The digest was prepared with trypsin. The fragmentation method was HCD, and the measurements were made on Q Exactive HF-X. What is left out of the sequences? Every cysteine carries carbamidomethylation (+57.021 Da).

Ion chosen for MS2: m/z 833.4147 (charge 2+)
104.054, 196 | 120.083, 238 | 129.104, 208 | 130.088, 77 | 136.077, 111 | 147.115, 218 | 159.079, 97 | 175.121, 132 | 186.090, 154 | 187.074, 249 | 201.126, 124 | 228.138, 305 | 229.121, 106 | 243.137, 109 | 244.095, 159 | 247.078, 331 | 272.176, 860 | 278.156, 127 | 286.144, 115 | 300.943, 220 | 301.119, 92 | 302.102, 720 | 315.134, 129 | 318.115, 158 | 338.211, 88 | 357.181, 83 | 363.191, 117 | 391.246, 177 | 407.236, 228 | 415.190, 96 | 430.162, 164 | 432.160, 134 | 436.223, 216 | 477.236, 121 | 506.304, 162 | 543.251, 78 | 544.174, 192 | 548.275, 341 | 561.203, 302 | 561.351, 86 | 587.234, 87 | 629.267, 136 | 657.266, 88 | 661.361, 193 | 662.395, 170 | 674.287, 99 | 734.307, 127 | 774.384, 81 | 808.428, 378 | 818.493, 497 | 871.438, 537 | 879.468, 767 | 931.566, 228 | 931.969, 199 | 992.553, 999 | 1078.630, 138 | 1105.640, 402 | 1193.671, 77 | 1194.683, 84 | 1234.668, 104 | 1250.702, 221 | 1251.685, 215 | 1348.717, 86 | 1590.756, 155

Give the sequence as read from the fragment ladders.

The uncharged mass of the precursor at m/z 833.4147 (2+) is 1664.815 Da.

y-ion ladder, read starting at the C-terminus, from H2O plus a proton (19.018):
y1 147.115: +128.097 = K
y3 363.191: +216.076 = a gap that may be D + T, or E + S (this step gives no order)
y4 477.236: +114.045 = N
y5 548.275: +71.039 = A
y6 661.361: +113.086 = L/I
y7 808.428: +147.067 = F
y8 879.468: +71.040 = A
y9 992.553: +113.085 = L/I
y10 1105.640: +113.087 = L/I
y12 1348.717: +243.077 = a gap that may be D + Q, or E + N (this step gives no order)
Beyond the last y ion, up to the whole peptide (MH+): 317.11 = a gap that may be M + W (this step gives no order)

From a start of one proton (1.007), the b ions read from the N-terminal end:
b2 247.078: +246.071 = a gap that may be D + M (this step gives no order)
b3 318.115: +71.037 = A
b4 432.160: +114.045 = N
b5 561.203: +129.043 = E
b6 674.287: +113.084 = L/I

So far the sequence reads [246.071]ANELLAFLAN[216.076]K, with masses in place of the unread parts. L = Leu or Ile.

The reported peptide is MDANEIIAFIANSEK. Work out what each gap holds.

The gap of 246.071 is MD, calculated 246.067.
The gap of 216.076 is SE, calculated 216.075.
The peptide's calculated mass is 1664.808 Da.

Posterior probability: 90%
Peak annotations: 104.054 (M immonium) | 120.083 (F immonium) | 129.104 (y1-H2O) | 130.088 (y1-NH3) | 147.115 (y1) | 247.078 (b2) | 301.119 (internal DAN) | 315.134 (internal ANE) | 318.115 (b3) | 357.181 (internal NEI) | 363.191 (y3) | 430.162 (internal DANE) | 432.160 (b4) | 477.236 (y4) | 544.174 (b5-NH3) | 548.275 (y5) | 561.203 (b5) | 657.266 (b6-NH3) | 661.361 (y6) | 674.287 (b6) | 808.428 (y7) | 879.468 (y8) | 992.553 (y9) | 1105.640 (y10) | 1348.717 (y12)